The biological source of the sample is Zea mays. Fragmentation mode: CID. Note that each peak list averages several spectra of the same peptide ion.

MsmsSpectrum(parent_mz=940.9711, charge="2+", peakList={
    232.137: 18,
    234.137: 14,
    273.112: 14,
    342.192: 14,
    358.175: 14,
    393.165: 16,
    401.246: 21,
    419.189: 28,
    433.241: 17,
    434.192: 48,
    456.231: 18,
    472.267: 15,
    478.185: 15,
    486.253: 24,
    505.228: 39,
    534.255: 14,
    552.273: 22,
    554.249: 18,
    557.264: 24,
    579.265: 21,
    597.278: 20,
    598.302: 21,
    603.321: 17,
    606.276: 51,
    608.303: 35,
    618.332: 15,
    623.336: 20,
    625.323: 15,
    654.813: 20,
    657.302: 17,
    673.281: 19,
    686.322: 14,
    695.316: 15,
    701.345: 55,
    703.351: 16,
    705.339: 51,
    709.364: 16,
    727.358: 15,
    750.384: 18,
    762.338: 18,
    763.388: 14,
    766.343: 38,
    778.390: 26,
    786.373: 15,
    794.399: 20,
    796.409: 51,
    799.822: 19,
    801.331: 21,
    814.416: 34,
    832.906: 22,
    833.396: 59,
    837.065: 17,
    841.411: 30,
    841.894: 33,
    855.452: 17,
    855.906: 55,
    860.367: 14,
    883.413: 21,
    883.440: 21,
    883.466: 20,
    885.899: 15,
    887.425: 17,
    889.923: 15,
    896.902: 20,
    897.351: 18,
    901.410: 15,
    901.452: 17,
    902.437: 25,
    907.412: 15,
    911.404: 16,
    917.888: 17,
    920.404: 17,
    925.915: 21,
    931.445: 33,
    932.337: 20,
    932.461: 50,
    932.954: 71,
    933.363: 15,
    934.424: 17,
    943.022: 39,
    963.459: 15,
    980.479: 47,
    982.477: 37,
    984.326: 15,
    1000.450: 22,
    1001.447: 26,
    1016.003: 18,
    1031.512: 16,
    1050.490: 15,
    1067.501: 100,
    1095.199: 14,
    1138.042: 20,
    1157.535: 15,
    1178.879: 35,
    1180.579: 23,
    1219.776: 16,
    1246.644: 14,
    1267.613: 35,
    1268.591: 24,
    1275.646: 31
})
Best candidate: SLLDGQSLSFQVTASDGR
Conf.: 99%
Mods: none | Chemical formula: C79H129N23O30
Peaks accounted for: 232.137 [y2+]; 273.112 [internal-GQS]; 434.192 [y4+]; 486.253 [b5+]; 505.228 [y5+]; 534.255 [y10++]; 597.278 [b6-NH3+]; 606.276 [y6+]; 701.345 [b7+]; 705.339 [y7+]; 796.409 [b8-H2O+]; 814.416 [b8+]; 833.396 [y8+]; 883.440 [b9-H2O+]; 901.452 [b9+]; 932.461 [precursor-NH3++]; 932.954 [precursor-NH3++ isotope]; 963.459 [y9-NH3+]; 980.479 [y9+]; 1031.512 [b10-NH3+]; 1050.490 [y10-NH3+]; 1067.501 [y10+]; 1180.579 [y11+]; 1267.613 [y12+]; 1275.646 [b12+]